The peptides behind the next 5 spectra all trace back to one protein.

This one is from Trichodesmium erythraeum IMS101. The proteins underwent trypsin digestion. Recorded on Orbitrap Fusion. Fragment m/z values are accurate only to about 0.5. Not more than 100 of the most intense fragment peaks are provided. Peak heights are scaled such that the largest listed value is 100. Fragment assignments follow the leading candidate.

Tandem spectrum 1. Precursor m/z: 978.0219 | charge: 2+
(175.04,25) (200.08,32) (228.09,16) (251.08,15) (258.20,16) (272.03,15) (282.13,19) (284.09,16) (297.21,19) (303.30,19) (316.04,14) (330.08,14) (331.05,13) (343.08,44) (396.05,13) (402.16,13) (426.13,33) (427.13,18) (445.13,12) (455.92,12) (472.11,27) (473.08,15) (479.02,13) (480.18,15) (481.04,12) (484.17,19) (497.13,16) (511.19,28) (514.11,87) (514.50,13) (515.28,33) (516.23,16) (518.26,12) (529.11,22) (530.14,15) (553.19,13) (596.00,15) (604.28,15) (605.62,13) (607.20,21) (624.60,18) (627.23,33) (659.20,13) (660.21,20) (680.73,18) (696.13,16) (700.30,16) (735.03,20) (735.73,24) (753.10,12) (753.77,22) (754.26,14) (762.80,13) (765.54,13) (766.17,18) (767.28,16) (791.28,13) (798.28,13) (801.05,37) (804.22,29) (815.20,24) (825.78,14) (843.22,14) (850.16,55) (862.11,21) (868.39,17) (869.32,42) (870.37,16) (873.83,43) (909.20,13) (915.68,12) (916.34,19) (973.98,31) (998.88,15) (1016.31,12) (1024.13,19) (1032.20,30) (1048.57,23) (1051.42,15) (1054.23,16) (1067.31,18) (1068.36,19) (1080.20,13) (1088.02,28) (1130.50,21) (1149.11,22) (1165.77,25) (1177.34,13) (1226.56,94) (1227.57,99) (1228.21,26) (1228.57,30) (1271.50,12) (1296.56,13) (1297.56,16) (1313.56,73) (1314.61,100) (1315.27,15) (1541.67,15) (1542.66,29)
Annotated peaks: y1 (175.04), y4 (514.11), y5 (627.23), y7 (869.32), y10 (1226.56), y11 (1313.56), y13 (1541.67), b6 (529.11), y2-NH3 (272.03), y4-NH3 (497.13), y11-NH3 (1296.56), b5-H2O (396.05), b6-H2O (511.19), b11-H2O (1068.36), y7 isotope (870.37)
Rank 1: SVAGVDISPFINQLPQNR
Match probability: 0.99

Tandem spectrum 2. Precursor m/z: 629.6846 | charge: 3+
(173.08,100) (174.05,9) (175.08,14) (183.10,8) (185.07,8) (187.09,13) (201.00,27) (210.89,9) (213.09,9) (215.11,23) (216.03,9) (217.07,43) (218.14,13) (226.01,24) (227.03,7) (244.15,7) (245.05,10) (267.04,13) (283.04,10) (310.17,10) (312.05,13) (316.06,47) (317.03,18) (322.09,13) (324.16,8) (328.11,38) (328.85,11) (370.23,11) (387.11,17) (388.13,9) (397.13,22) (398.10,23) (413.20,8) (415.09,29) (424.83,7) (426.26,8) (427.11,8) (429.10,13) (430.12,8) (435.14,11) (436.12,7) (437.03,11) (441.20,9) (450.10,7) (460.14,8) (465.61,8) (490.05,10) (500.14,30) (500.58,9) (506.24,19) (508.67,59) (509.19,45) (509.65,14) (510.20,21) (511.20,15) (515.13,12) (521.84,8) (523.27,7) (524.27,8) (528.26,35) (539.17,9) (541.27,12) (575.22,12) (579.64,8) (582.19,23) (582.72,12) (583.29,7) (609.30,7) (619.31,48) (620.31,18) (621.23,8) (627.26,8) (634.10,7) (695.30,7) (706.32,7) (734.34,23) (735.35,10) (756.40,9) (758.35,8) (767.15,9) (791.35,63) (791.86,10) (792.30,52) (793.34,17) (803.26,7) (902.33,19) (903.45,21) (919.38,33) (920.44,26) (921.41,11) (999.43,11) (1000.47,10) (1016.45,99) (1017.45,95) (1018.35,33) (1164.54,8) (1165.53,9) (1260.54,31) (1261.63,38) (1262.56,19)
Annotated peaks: y1 (175.08), y2 (322.09), y3 (435.14), y4 (506.24), y5 (619.31), y5 2+ (310.17), y6 (734.34), y7 (791.35), y8 (919.38), y8 2+ (460.14), y9 (1016.45), y9 2+ (508.67), y10 2+ (582.19), y11 (1260.54), b2 (201.00), b3 (316.06), b4 (415.09), b5 (528.26), b6 (627.26), y9-NH3 (999.43), b2-H2O (183.10), b4-H2O (397.13), b6-H2O (609.30), b7-H2O (706.32), b8-H2O 2+ (427.11), a2 (173.08), y5 isotope (620.31), y6 isotope (735.35)
Rank 1: SLDVLVPFPQGDLALFR
Match probability: 0.99

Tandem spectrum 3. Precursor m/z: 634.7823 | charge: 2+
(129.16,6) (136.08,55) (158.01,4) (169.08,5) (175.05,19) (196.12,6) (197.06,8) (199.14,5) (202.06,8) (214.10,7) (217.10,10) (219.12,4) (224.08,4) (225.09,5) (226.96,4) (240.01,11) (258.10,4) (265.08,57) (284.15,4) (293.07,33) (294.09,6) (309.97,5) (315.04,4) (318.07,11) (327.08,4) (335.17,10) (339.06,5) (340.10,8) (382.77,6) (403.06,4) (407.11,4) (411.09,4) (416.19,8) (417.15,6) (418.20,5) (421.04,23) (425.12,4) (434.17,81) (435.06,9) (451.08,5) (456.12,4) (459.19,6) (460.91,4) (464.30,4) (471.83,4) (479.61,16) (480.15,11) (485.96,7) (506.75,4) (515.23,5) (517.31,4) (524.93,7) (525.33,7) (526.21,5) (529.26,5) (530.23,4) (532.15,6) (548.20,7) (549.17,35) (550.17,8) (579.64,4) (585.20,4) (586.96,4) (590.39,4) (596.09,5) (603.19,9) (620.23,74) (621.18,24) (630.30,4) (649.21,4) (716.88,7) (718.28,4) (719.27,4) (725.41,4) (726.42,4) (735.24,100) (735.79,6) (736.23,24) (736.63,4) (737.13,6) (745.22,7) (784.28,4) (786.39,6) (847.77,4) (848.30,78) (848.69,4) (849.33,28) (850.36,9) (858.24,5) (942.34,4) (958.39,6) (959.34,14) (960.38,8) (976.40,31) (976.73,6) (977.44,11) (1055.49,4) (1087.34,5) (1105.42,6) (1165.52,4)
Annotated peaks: y1 (175.05), y2 (335.17), y3 (434.17), y4 (549.17), y5 (620.23), y6 (735.24), y7 (848.30), y8 (976.40), y9 (1105.42), b2 (293.07), b3 (421.04), b5 (649.21), y1-NH3 (158.01), y2-NH3 (318.07), y3-H2O (416.19), y4-NH3 (532.15), y5-NH3 (603.19), y6-NH3 (718.28), y8-H2O (958.39), y8-NH3 (959.34), y9-H2O (1087.34), b3-H2O (403.06), a2 (265.08), y3 isotope (435.06), y4 isotope (550.17), y5 isotope (621.18), y8-NH3 isotope (960.38)
Rank 1: YEQLDADVC[Carbamidomethyl]R
Match probability: 0.99

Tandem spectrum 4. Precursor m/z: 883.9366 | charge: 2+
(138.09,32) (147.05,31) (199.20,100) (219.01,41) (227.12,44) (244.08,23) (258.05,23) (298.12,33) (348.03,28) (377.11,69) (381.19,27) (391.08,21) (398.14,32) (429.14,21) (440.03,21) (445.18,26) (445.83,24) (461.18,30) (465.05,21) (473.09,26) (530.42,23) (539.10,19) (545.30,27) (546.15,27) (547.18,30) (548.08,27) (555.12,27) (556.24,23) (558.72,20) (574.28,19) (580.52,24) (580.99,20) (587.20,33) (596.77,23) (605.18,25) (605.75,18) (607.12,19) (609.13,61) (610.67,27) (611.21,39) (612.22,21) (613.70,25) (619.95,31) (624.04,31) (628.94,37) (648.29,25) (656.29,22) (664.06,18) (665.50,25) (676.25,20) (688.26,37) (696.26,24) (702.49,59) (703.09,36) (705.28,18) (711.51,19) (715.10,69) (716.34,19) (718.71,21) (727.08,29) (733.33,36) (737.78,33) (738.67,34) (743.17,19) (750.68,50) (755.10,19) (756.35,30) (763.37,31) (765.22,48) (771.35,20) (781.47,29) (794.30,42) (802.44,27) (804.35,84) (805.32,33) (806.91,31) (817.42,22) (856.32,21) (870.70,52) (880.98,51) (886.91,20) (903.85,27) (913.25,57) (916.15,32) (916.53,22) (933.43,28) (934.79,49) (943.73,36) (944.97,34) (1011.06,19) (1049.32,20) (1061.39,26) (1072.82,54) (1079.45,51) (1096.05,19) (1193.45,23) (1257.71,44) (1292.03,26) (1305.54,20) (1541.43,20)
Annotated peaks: y1 (147.05), y3 (377.11), y5 (605.18), y6 (733.33), y7 (804.35), y9 (1079.45), y10 (1193.45), b2 (227.12), b3 (298.12), b4 (445.18), b5 (574.28), b6 (688.26), y2-H2O (258.05), y11-NH3 (1305.54), b7-H2O (817.42), a2 (199.20), a5 (546.15), y7 isotope (805.32)
Rank 1: IIAM[Oxidation]ENFQAQEVTEK
Match probability: 0.99

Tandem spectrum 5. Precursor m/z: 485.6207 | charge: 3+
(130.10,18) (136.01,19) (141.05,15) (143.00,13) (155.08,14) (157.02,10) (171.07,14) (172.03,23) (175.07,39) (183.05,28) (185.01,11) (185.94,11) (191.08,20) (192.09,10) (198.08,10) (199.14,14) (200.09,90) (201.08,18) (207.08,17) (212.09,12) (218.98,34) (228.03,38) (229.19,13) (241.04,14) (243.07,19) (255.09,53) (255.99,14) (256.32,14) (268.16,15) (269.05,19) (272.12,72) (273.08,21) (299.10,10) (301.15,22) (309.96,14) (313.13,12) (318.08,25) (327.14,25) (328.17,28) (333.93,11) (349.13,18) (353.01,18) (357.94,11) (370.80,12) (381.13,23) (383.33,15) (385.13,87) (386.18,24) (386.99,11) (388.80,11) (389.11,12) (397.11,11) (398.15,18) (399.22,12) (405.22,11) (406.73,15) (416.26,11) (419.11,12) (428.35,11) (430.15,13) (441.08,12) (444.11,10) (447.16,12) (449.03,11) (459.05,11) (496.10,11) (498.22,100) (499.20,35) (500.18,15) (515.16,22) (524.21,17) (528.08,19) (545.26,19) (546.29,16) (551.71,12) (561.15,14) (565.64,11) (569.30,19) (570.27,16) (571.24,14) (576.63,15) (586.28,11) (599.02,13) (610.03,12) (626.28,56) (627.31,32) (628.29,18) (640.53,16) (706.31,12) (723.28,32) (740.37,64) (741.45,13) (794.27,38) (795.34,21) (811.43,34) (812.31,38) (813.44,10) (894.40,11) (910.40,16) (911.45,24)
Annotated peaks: y1 (175.07), y2 (272.12), y3 (385.13), y4 (498.22), y5 (569.30), y6 (626.28), y7 (740.37), y7 2+ (370.80), y8 (811.43), y9 (910.40), b2 (228.03), b3 (327.14), b4 (398.15), b5 (545.26), y1-H2O (157.02), y2-NH3 (255.09), b4-NH3 (381.13), a2 (200.09), a3 (299.10), y3 isotope (386.18), y4 isotope (499.20), y7 isotope (741.45)
Rank 1: NLVAFVANGAILPR
Match probability: 0.99

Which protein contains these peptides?
Uncharacterized protein (Tery_5011, Q10V01).

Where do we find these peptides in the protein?
YEQLDADVCR (191-200), NLVAFVANGAILPR (220-233), SVAGVDISPFINQLPQNR (327-344), IIAMENFQAQEVTEK (453-467), SLDVLVPFPQGDLALFR (576-592).

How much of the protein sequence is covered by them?
The peptides cover 74 of the 609 residues, i.e. 12%.